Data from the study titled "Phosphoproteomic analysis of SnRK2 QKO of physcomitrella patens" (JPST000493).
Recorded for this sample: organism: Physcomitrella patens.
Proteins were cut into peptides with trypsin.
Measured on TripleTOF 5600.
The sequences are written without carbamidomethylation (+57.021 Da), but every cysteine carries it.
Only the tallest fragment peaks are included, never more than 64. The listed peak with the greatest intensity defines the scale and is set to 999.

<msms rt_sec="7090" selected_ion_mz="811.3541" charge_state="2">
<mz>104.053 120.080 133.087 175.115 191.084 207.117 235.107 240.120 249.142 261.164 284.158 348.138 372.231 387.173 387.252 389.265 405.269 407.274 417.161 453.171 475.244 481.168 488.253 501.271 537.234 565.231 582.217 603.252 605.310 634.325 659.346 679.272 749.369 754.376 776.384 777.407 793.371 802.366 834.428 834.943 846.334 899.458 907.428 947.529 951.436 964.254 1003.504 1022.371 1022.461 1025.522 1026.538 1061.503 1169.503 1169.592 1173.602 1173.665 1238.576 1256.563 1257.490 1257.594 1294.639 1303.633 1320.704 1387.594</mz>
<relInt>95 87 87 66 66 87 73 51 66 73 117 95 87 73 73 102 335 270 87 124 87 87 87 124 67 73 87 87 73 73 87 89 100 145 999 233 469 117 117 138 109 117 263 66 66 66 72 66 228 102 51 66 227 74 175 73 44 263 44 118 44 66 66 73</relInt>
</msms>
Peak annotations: 475.244 (y4); 776.384 (y7); 907.428 (y8); 1022.461 (y9); 1169.503 (y10); 1256.563 (y11); 1387.594 (y12); 235.107 (b2); 453.171 (b4); 1238.576 (y11-18); 348.138 (b3-18); 207.117 (a2); 104.053 (immonium M); 120.080 (immonium F)
Proposed peptide: FSMSFDMPGFDVNK, high, 90%
PTMs: none
Elemental formula: C73H104N16O22S2
Calculated mass: 1620.6953 Da
Precursor error: -1.0 ppm
Explained intensity: 34%
Cleavages seen: 7 of 13
Observed mass: 1620.694 Da
Order not fixed by the main ion series: F1-S2, P8-F10, D11-K14